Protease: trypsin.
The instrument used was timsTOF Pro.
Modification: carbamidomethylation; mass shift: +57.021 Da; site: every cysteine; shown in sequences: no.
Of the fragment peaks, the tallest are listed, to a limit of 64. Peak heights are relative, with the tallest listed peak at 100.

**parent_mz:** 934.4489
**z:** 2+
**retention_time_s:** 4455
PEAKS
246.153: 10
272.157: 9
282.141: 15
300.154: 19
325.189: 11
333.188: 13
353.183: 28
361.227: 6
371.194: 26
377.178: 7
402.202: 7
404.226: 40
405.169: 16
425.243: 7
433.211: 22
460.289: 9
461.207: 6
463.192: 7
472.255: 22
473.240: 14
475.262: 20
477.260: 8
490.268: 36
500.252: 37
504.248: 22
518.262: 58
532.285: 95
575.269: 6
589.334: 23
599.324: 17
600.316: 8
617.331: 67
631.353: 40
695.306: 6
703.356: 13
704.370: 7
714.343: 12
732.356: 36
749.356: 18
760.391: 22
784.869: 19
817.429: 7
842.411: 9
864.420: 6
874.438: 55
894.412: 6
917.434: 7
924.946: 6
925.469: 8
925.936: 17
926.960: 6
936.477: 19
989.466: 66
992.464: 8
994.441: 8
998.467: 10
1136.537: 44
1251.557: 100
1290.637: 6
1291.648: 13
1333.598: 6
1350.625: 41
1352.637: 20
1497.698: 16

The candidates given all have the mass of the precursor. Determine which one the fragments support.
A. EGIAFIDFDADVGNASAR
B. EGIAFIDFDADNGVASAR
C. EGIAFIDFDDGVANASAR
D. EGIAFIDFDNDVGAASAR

It's D: EGIAFIDFDNDVGAASAR.

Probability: 99%
Assignments: y2 246.15 | a3 272.16 | b3-H2O 282.14 | b3 300.15 | y3 333.19 | b4-H2O 353.18 | b4 371.19 | y4 404.23 | y5 475.26 | a5 490.27 | b5-H2O 500.25 | b5 518.26 | y6 532.29 | b6 631.35 | y14²⁺ 749.36 | y15²⁺ 784.87 | y9-H2O 842.41 | p-NH3²⁺ 925.94 | y13-NH3 1333.60 | y13 1350.63 | y14 1497.70